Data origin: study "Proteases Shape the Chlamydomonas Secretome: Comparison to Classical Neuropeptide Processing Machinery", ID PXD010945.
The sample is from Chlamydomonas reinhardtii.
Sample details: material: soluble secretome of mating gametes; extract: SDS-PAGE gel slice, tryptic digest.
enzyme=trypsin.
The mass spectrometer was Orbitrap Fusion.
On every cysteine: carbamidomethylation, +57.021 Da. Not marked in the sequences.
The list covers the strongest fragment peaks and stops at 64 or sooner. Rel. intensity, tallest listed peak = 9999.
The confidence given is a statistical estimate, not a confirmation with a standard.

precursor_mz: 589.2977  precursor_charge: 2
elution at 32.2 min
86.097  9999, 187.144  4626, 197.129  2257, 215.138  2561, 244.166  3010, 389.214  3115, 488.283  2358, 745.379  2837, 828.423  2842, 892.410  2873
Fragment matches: 389.214 -> y4; 488.283 -> y5; 745.379 -> y7; 892.410 -> y8; 215.138 -> b2; 828.423 -> y8-CH4SO; 197.129 -> b2-H2O; 187.144 -> a2; 86.097 -> immonium L/I
Suggested sequence: LTAM(+15.99)QEVNAGK [99%]
PTMs: oxidation on M4; Chemical formula: C48H84N14O18S; Protein: 26S proteasome regulatory subunit RPN7 (CHLRE_13g581450v5, A0A2K3D0E5); Protein positions: 65-75; Protein's organism: Chlamydomonas reinhardtii